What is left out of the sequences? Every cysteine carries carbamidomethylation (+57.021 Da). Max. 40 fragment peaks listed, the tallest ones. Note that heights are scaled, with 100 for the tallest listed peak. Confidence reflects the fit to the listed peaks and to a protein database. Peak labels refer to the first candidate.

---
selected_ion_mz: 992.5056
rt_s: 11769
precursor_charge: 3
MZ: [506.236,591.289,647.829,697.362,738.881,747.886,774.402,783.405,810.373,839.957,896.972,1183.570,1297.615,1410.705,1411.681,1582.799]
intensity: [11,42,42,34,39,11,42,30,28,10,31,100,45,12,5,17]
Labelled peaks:
810.373 → y7
1183.570 → y10
1297.615 → y11
1410.705 → y12
1582.799 → y14
506.236 → b8(2+)
591.289 → b10(2+)
647.829 → b11(2+)
697.362 → b12(2+)
747.886 → b13(2+)
783.405 → b14(2+)
839.957 → b15(2+)
896.972 → b16(2+)
738.881 → b13-18(2+)
774.402 → b14-18(2+)
Ranking: {"CRELVEHSIGLVTALNPYIGYENATR": "90%"}
PTMs: only the fixed ones | Chemical formula: C130H207N37O41S | Calculated monoisotopic mass: 2974.4971 Da | Matched intensity: 99% | Organism: Pseudomonas putida | Neutral mass: 2974.495 Da

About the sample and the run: The sample originates from Pseudomonas putida KT2440. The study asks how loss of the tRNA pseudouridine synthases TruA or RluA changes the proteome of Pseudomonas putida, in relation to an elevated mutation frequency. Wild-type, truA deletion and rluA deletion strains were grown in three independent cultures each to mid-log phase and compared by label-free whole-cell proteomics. Experimental condition: strain: PaW85 (KT2440 isogenic); material: whole cells; genotype: wild type; medium: M9 glucose + casamino acids; time: mid-log phase. The protein sample was treated with trypsin for digestion. The peptides were measured on LTQ Orbitrap XL.